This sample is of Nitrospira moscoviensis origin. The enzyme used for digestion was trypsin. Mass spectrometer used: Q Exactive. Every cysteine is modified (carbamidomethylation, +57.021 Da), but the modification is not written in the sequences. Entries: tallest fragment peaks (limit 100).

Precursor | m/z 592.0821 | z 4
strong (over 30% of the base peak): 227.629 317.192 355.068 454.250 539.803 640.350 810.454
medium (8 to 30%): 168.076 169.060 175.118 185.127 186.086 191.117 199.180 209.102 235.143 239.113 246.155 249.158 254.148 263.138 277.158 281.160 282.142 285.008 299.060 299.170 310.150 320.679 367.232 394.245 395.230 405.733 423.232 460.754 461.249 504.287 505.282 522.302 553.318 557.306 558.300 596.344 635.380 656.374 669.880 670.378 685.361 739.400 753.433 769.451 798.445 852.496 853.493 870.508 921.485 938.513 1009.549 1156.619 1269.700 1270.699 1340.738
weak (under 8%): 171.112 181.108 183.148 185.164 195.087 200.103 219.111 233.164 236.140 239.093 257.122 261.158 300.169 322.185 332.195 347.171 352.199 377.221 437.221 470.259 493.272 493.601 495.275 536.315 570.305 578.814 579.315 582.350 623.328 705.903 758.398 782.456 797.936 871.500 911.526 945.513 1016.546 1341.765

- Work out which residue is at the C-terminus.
  R = arginine.

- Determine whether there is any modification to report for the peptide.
  No modifications to list.

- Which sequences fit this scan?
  {"QGLLYVITHAIFAQGLSVHAAR": "very strong, 99%"}

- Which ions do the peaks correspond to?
  175.118 y1, 246.155 y2, 317.192 y3, 454.250 y4, 227.629 y4(2+), 553.318 y5, 640.350 y6, 320.679 y6(2+), 753.433 y7, 377.221 y7(2+), 810.454 y8, 405.733 y8(2+), 938.513 y9, 1009.549 y10, 505.282 y10(2+), 1156.619 y11, 578.814 y11(2+), 1269.700 y12, 1340.738 y13, 739.400 y14(2+), 493.272 y14(3+), 186.086 b2, 299.170 b3, 300.169 y3-NH3, 437.221 y4-NH3, 623.328 y6-NH3, 921.485 y9-NH3, 460.754 y9-H2O(2+), 461.249 y9-NH3(2+), 570.305 y11-NH3(2+), 168.076 b2-H2O, 169.060 b2-NH3, 281.160 b3-H2O, 282.142 b3-NH3, 394.245 b4-H2O, 395.230 b4-NH3, 557.306 b5-H2O, 656.374 b6-H2O, 769.451 b7-H2O, 870.508 b8-H2O, 504.287 b9-H2O(2+), 539.803 b10-H2O(2+), 596.344 b11-H2O(2+), 669.880 b12-H2O(2+), 670.378 b12-NH3(2+), 797.936 b15-H2O(2+), 1016.546 b19-NH3(2+), 171.112 internal GL, 181.108 internal HA-CO, 185.127 internal AI, 191.117 internal FA-CO, 200.103 internal AQ, 209.102 internal HA, 219.111 internal FA, 233.164 internal IF-CO, 235.143 internal YV-CO, 239.113 internal TH, 257.122 internal AQG, 261.158 internal IF, 263.138 internal YV, 310.150 internal THA, 322.185 internal HAI, 332.195 internal AIF, 347.171 internal FAQ, 352.199 internal ITH, 423.232 internal ITHA, 579.315 y11(2+) 13C, 1270.699 y12 13C

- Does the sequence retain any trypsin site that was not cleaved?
  None present.

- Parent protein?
  Bifunctional uridylyltransferase/uridylyl-removing enzyme (glnD, A0A0K2GAR8), residues 822 to 843.